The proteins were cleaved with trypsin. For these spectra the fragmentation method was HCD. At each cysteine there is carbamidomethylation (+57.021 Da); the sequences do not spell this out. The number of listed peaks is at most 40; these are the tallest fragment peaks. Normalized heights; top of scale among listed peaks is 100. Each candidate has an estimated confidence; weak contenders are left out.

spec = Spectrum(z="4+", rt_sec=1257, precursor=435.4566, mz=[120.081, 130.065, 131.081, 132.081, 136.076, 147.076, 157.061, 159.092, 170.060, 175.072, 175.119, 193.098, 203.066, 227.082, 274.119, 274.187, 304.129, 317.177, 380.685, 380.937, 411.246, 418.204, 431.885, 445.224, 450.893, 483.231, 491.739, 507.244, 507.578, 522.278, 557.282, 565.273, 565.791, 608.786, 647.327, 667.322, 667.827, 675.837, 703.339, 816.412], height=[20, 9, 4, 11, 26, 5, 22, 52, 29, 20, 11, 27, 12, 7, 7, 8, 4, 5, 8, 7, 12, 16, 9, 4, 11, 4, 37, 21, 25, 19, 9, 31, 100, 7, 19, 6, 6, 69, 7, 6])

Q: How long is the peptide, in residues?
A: 15 residues in total.

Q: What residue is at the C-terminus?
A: R, that is, arginine.

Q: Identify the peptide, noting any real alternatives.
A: SDWGYSGR(me)GGYQHVR
Estimated confidence: almost certain
Other possibilities: -

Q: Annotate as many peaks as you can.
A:
mz,ion
175.119,y1
274.187,y2
411.246,y3
816.412,y7
522.278,y9²⁺
565.791,y10²⁺
647.327,y11²⁺
431.885,y11³⁺
675.837,y12²⁺
450.893,y12³⁺
203.066,b2
557.282,y10-NH3²⁺
667.322,y12-NH3²⁺
175.072,a2
136.076,immonium Y
159.092,immonium W
667.827,y12-NH3²⁺ M+1

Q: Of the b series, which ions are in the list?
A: b2.

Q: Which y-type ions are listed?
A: y1, y2, y3, y7, y9, y10, y11 and y12.

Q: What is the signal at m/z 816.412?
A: m/z 816.412 corresponds to y7, i.e. the last 7 residues (GGYQHVR), charge 1+.

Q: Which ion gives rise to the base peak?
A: The ion y10²⁺ accounts for m/z 565.791: the last 10 residues (SGRGGYQHVR), charge 2+.